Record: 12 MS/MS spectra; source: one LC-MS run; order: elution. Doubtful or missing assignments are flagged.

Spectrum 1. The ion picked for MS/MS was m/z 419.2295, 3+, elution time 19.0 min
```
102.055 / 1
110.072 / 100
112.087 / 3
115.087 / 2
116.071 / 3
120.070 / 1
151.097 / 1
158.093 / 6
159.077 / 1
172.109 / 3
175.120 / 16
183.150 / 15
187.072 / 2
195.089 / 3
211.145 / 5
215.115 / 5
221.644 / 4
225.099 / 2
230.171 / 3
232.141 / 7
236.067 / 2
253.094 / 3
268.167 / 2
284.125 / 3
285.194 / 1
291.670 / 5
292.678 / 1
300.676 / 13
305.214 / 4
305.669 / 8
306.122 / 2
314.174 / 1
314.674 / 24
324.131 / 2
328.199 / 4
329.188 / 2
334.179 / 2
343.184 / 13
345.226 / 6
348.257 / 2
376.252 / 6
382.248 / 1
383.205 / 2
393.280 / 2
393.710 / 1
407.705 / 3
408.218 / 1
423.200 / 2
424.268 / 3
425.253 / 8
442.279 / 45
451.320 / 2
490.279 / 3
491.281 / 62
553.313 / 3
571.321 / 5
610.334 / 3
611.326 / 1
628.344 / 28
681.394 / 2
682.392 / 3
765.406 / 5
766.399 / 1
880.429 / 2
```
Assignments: imm. E 102.055, imm. H 110.072, imm. R-NH3 112.087, y1-NH3+ 158.093, internal GE-CO 159.077, y1+ 175.120, internal PI-CO 183.150, internal GE 187.072, internal HG 195.089, internal PI 211.145, y2-NH3+ 215.115, y4++ 221.644, internal DH-CO 225.099, y2+ 232.141, internal DH 253.094, internal PIG 268.167, internal GEP 284.125, intact tag 305.214, b3-H2O++ 305.669, internal HGE-H2O 306.122, b3++ 314.674, internal HGE 324.131, y3-NH3+ 328.199, b4-H2O++ 334.179, b4++ 343.184, y3+ 345.226, a1+ 348.257, b1+ 376.252, y7++ 383.205, b5++ 407.705, y4-H2O+ 424.268, y4-NH3+ 425.253, y4+ 442.279, b2+ 491.281, y5-H2O+ 553.313, y5+ 571.321, b3-H2O+ 610.334, b3+ 628.344, y7+ 765.406, y8+ 880.429
Likeliest peptide: [TMTpro]-ADHGEPIGR - confident
PTMs: a TMTpro tag on the N-terminus; Precursor mass error: +2.0 ppm; Precursor neutral mass: 1254.667 Da

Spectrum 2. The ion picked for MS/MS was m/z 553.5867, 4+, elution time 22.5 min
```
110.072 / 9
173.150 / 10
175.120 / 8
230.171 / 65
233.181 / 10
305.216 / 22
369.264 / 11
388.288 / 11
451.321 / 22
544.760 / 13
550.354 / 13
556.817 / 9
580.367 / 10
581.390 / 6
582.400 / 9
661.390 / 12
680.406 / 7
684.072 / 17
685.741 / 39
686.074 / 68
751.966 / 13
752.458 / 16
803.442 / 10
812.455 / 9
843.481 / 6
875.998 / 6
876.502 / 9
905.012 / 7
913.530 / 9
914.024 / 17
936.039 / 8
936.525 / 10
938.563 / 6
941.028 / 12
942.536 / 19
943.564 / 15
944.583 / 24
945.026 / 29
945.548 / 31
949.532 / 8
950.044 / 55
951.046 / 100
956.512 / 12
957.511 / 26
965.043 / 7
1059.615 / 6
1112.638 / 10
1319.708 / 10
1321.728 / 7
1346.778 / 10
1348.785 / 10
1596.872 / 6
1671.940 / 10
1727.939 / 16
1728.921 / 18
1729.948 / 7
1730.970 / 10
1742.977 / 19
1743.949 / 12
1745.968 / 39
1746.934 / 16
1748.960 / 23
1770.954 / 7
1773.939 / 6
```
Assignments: intact tag 305.216, b1++ 369.264, y1+ 451.321, y4++ 550.354, b4++ 556.817, y2+ 580.367, b4+ 1112.638
Likeliest peptide: [TMTpro]-K[TMTpro]MEDSK[TMTpro]EK[TMTpro] - probable
PTMs: a TMTpro tag on the N-terminus, a TMTpro tag on K1, a TMTpro tag on K6 and a TMTpro tag on K8; Precursor mass error: +4.1 ppm; Precursor neutral mass: 2210.318 Da

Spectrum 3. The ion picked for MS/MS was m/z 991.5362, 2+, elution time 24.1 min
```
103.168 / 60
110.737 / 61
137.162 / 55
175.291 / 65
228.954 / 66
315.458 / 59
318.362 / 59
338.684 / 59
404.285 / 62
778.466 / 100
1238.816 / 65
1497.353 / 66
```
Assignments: b1+ 404.285, y4+ 778.466
Likeliest peptide: [TMTpro]-VAPQQC[Carbamidomethyl]SEPETK[TMTpro] - possible
Precursor neutral mass: 1981.058 Da

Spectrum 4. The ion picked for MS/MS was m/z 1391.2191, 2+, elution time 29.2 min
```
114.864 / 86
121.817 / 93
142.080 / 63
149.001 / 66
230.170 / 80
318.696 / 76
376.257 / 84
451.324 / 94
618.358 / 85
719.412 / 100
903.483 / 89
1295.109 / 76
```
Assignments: b1+ 376.257, y1+ 451.324, b3+ 618.358, b4+ 719.412, b6+ 903.483
Likeliest peptide: [TMTpro]-AQNTPSPGQAQADSSSLEQEK[TMTpro] - probable
PTMs: a TMTpro tag on the N-terminus and a TMTpro tag on K21; Precursor mass error: +5.8 ppm; Precursor neutral mass: 2780.424 Da

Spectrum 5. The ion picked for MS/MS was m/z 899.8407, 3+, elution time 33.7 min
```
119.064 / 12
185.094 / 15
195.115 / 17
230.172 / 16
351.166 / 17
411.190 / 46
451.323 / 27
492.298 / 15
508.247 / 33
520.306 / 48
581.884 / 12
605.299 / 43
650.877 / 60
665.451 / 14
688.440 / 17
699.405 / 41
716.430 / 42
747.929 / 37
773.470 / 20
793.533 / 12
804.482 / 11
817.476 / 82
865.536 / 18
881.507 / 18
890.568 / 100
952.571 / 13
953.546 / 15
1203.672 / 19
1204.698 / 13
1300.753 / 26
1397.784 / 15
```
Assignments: internal SP 185.094, internal PP 195.115, internal PPTD 411.190, y1+ 451.323, b3+ 520.306, internal PPPPTD 605.299, y9++ 650.877, y3+ 665.451, y10++ 699.405, b5+ 716.430, y11++ 747.929, b6+ 817.476, y5+ 890.568, b10+ 1203.672, y9+ 1300.753, b12+ 1397.784
Likeliest peptide: [TMTpro]-GASPVTPSTTPPPPTDPQLTK[TMTpro] - probable
PTMs: a TMTpro tag on the N-terminus and a TMTpro tag on K21; Precursor mass error: +4.5 ppm; Precursor neutral mass: 2696.500 Da

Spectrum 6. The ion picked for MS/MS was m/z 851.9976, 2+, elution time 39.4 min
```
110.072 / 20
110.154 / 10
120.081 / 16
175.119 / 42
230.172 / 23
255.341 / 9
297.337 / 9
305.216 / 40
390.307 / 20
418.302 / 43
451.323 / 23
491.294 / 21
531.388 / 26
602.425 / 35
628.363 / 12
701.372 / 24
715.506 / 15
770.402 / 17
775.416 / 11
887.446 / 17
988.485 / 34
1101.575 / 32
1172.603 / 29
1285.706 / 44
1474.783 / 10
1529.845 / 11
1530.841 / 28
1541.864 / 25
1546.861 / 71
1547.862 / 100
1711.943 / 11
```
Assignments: y1+ 175.119, intact tag 305.216, a1+ 390.307, b1+ 418.302, b2+ 531.388, b3+ 602.425, y6+ 701.372, b4+ 715.506, y8+ 887.446, y9+ 988.485, y10+ 1101.575, y11+ 1172.603, y12+ 1285.706
Likeliest peptide: [TMTpro]-LLAITGEQAQQAR - confident
PTMs: a TMTpro tag on the N-terminus; Precursor mass error: +6.4 ppm; Precursor neutral mass: 1701.981 Da

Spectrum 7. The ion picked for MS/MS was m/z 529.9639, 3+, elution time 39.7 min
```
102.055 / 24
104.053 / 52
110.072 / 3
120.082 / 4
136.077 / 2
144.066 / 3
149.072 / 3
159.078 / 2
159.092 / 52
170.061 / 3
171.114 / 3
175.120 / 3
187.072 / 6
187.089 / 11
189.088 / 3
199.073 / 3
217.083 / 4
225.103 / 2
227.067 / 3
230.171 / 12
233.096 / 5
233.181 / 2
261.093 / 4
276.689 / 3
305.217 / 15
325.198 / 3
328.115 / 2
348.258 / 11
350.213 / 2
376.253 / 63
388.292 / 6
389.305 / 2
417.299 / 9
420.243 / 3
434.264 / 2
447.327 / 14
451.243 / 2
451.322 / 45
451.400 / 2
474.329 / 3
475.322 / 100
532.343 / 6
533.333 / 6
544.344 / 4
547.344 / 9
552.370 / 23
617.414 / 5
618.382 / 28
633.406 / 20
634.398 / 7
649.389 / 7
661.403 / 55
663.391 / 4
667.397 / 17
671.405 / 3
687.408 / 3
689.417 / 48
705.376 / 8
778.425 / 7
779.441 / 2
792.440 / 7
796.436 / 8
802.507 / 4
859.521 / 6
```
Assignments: imm. E 102.055, imm. M 104.053, imm. W 159.092, internal DT-CO 189.088, internal DT-H2O 199.073, internal DT 217.083, internal ME-CO 233.096, internal ME 261.093, y2++ 276.689, intact tag 305.217, y3-H2O++ 325.198, a1+ 348.258, b1+ 376.253, a2+ 447.327, y1+ 451.322, b2+ 475.322, y2+ 552.370, a3+ 633.406, y3-H2O+ 649.389, b3+ 661.403, y3+ 667.397, y4-H2O+ 778.425, b4+ 792.440, y4+ 796.436
Likeliest peptide: [TMTpro]-AVWMEDTK[TMTpro] - confident
PTMs: a TMTpro tag on the N-terminus and a TMTpro tag on K8; Precursor mass error: +4.7 ppm; Precursor neutral mass: 1586.870 Da

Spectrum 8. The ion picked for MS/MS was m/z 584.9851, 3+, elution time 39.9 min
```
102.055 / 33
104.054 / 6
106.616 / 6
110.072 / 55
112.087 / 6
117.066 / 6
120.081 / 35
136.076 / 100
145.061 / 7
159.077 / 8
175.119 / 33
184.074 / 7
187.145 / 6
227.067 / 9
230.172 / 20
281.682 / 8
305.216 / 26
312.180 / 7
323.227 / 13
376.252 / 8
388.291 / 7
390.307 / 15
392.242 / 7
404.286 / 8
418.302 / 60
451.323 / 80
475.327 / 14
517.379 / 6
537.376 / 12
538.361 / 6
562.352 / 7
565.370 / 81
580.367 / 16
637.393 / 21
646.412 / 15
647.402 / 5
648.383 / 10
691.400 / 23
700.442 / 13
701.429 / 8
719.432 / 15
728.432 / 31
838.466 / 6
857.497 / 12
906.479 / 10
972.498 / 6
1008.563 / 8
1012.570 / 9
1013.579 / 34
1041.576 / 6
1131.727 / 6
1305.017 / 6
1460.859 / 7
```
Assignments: imm. E 102.055, internal GS-CO 117.066, imm. F 120.081, imm. Y 136.076, internal GS 145.061, y2-H2O++ 281.682, intact tag 305.216, a1+ 390.307, b1+ 418.302, y1+ 451.323, a2+ 537.376, y2-H2O+ 562.352, b2+ 565.370, y2+ 580.367, y3+ 637.393, a3+ 700.442, b3+ 728.432, b5+ 972.498
Likeliest peptide: [TMTpro]-LFYEDGSGEK[TMTpro] - confident
PTMs: a TMTpro tag on the N-terminus and a TMTpro tag on K10; Precursor mass error: +6.1 ppm; Precursor neutral mass: 1751.933 Da

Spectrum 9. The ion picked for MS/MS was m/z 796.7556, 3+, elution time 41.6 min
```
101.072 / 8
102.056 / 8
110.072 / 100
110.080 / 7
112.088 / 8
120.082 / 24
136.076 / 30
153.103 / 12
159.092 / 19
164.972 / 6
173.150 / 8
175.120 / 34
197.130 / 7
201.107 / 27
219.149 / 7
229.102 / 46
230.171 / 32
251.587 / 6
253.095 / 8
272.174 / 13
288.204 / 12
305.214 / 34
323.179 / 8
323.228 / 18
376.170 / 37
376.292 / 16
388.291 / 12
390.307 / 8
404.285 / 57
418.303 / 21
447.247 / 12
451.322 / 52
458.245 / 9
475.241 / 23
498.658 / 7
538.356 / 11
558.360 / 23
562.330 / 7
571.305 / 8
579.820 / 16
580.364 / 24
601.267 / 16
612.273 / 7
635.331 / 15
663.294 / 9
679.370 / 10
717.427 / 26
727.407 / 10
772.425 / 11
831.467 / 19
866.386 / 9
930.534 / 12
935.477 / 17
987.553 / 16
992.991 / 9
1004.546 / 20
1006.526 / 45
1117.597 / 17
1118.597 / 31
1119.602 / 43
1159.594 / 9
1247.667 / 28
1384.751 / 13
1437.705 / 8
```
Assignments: imm. Q 101.072, imm. H 110.072, imm. R-NH3 112.088, imm. Y 136.076, y1+ 175.120, y2+ 272.174, intact tag 305.214, a1+ 376.292, b1+ 404.285, b3+ 558.360, b8++ 571.305, internal PGPAYD 601.267, b9++ 635.331, y6+ 772.425, y7+ 935.477, y17++ 992.991, b7+ 1004.546, y8+ 1006.526, y9+ 1119.602, y10+ 1247.667
Likeliest peptide: [TMTpro]-VPGPAYDHQIAYC[Carbamidomethyl]NLLPR - confident
PTMs: a TMTpro tag on the N-terminus and carbamidomethylation on C13; Precursor mass error: +2.9 ppm; Precursor neutral mass: 2387.245 Da

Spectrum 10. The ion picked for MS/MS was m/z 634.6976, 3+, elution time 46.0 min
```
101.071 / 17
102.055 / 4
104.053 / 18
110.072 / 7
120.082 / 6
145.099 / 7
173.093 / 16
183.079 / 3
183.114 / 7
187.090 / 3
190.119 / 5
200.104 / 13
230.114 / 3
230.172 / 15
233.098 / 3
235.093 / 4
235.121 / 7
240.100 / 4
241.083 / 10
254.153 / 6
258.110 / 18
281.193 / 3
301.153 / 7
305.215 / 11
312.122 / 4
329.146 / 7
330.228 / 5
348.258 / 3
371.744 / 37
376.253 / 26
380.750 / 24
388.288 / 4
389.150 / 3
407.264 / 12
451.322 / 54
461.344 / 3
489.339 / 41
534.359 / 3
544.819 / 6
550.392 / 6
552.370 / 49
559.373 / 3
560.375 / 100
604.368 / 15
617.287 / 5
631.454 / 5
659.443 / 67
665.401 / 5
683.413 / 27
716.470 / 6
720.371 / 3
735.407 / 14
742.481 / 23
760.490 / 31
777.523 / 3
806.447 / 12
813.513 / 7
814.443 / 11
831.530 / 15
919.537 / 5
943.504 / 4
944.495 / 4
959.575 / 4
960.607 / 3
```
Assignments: imm. Q 101.071, imm. E 102.055, imm. M 104.053, internal TA-CO 145.099, internal TA 173.093, internal AQ 200.104, internal QE-CO 230.114, internal MT 233.098, internal QE-H2O 240.100, internal QE 258.110, internal TAQ 301.153, intact tag 305.215, internal AQE 329.146, a1+ 348.258, b1+ 376.253, internal QEM 389.150, y1+ 451.322, a2+ 461.344, b2+ 489.339, y2-H2O+ 534.359, y2+ 552.370, b3+ 560.375, a4+ 631.454, b4+ 659.443, y3-H2O+ 665.401, y3+ 683.413, b5-H2O+ 742.481, b5+ 760.490, b6-H2O+ 813.513, y4+ 814.443, b6+ 831.530, y5+ 943.504
Likeliest peptide: [TMTpro]-AIAVTAQEMMTK[TMTpro] - confident
PTMs: a TMTpro tag on the N-terminus and a TMTpro tag on K12; Precursor mass error: +5.2 ppm; Precursor neutral mass: 1901.071 Da
Probable second peptide in the scan: [TMTpro]-GLEMALLPHLQDHNLVK[TMTpro], 4+, precursor 634.87. Ions: y2+ 550.392, b3+ 604.368, b4+ 735.407, y4+ 777.523, b5+ 806.447

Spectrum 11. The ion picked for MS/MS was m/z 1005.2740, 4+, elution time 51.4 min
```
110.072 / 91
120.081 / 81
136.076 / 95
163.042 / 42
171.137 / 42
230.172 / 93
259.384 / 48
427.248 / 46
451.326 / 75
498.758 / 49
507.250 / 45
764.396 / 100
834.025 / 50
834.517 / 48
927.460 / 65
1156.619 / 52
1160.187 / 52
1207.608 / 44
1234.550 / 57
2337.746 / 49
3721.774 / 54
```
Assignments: imm. H 110.072, imm. F 120.081, imm. Y 136.076, y1+ 451.326, b4+ 764.396, y9++ 834.025, b5+ 927.460, b7+ 1234.550
Likeliest peptide: [TMTpro]-GEC[Carbamidomethyl]LYC[Carbamidomethyl]FVTLC[Carbamidomethyl]DGHTFSPTLTEELK[TMTpro]K[TMTpro] - possible
Precursor neutral mass: 4017.067 Da

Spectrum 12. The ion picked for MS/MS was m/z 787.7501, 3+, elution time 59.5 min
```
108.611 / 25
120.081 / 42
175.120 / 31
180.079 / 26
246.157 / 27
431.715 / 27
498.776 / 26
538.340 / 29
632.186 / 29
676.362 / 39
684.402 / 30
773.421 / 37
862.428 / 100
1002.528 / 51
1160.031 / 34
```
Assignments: y1+ 175.120, b4+ 676.362, y6+ 773.421, b6+ 862.428, y9+ 1002.528
Likeliest peptide: [TMTpro]-GADQADVADVLGTALEELNR - probable
PTMs: a TMTpro tag on the N-terminus; Precursor mass error: +5.9 ppm; Precursor neutral mass: 2360.228 Da

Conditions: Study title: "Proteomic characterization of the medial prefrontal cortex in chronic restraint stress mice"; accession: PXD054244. This sample is of Mus musculus origin. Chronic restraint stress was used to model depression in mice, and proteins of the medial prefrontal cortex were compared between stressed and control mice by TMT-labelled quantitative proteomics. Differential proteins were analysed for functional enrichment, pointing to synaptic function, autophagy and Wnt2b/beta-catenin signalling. Sample details: material: medial prefrontal cortex. Enzymatic digestion was performed using trypsin. The data come from Orbitrap Fusion Lumos.